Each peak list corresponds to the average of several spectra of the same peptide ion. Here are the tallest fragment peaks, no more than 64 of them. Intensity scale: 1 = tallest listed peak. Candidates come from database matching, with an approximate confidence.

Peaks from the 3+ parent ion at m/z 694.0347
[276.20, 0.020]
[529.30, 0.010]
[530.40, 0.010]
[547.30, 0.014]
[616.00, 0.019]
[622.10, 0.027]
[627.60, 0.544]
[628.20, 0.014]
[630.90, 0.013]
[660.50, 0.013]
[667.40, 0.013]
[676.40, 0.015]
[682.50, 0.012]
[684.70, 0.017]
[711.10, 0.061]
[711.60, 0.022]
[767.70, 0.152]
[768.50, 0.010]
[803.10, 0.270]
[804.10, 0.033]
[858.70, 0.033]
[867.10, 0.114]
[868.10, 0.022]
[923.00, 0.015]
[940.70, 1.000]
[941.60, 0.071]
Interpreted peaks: y12++ (711.10), y13++ +L (767.70), y14++ +A (803.10), y15++ +Q (867.10), y16++ +F (940.70), y16+++ (627.60)
ID: TVFQALC(cam)QNIDIFGKPTK
Estimated confidence: probable, 90%
Modified residues: carbamidomethylation on C7; Elemental formula: C94H150N24O27S; Calculated monoisotopic mass: 2079.0823 Da; Share of listed intensity explained: 84%; Order not shown by the fragments: T1-V2, C7-K18

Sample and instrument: Source species: Schizosaccharomyces pombe. Fragment ions were generated by CID. Fragments were measured at unit resolution, so match them within 0.5 m/z.